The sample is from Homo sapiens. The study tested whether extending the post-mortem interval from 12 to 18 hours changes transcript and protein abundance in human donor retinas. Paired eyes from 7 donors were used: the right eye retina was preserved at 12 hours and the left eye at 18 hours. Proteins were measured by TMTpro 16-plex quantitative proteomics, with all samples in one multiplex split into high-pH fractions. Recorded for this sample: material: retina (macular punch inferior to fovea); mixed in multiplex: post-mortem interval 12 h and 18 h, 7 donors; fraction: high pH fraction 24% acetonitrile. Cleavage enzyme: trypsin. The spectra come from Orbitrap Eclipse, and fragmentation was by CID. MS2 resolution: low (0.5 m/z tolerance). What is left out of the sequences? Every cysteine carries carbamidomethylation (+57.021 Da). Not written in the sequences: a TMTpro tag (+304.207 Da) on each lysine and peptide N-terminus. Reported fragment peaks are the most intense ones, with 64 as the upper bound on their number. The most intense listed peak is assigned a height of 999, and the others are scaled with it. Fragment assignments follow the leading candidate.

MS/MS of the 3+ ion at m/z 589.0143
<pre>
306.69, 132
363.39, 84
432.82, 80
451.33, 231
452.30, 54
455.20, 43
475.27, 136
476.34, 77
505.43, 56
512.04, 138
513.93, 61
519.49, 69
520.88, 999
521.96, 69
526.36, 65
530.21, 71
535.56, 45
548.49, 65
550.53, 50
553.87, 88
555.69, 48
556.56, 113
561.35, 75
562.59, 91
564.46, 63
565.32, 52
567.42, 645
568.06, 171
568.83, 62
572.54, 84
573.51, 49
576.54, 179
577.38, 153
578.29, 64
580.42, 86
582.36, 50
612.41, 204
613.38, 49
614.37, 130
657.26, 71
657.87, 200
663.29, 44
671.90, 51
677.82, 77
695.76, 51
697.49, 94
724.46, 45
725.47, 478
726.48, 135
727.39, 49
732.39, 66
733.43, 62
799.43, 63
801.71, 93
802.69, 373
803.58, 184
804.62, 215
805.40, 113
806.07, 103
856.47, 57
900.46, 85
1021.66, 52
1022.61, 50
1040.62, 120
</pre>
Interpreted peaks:
- 451.33: y1
- 614.37: y2
- 799.43: y4
- 856.47: y5
- 1040.62: y7
- 520.88: y7(2+)
- 475.27: b2
- 612.41: b3
- 306.69: b3(2+)
- 725.47: b4
- 363.39: b4(2+)
- 576.54: b9(2+)
- 657.87: b10(2+)
- 724.46: y3-18
- 567.42: b9-18(2+)
- 697.49: a4
- 452.30: y1 13C
- 613.38: b3 13C
- 726.48: b4 13C
Possible identities:
#1 AVHLPSGGQYK (near certain, 99%)
Elemental formula: C68[13C]14H131N17[15N]4O21; Calculated monoisotopic mass: 1764.0179 Da; Explained intensity: 51%; Backbone bonds with an ion: 7 of 10; Protein: Gamma-crystallin S (CRYGS, P22914); Position in protein: 85-95; Organism: Homo sapiens; Order not shown by the fragments: A1-V2, P5-S6, G8-Q9